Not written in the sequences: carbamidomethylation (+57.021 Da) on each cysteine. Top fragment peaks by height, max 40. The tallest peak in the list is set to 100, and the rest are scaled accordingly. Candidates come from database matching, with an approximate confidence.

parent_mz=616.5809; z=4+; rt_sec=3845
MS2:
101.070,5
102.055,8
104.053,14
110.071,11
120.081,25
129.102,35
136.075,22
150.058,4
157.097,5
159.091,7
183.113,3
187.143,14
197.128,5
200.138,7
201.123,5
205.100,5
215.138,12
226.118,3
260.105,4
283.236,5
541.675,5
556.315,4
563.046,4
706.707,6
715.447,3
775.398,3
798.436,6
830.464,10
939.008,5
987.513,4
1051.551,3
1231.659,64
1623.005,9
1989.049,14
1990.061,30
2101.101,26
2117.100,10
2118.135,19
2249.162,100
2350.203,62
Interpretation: ITMQNLNDRLASYLDKVRALE
Estimated confidence: 90%
Mods: none
Molecular formula: C106H179N31O34S
Precursor error: -0.3 ppm
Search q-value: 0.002
Measured neutral mass: 2462.294 Da
Order taken from the database: N5-L14, K16-E21
Assignments: y19 2249.16, y20 2350.20, y17 1990.06, y18-NH3 2101.10, Y immonium 136.08, y18 2118.14, M immonium 104.05, a2 187.14, b2 215.14, y7 830.46, E immonium 102.06, y18(3+) 706.71, Q immonium 101.07, b2-H2O 197.13, y19(4+) 563.05, internal-MQ 260.11, y6 715.45

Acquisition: Organism of origin: Mus musculus. No protease was used to prepare these peptides. Run on Q Exactive.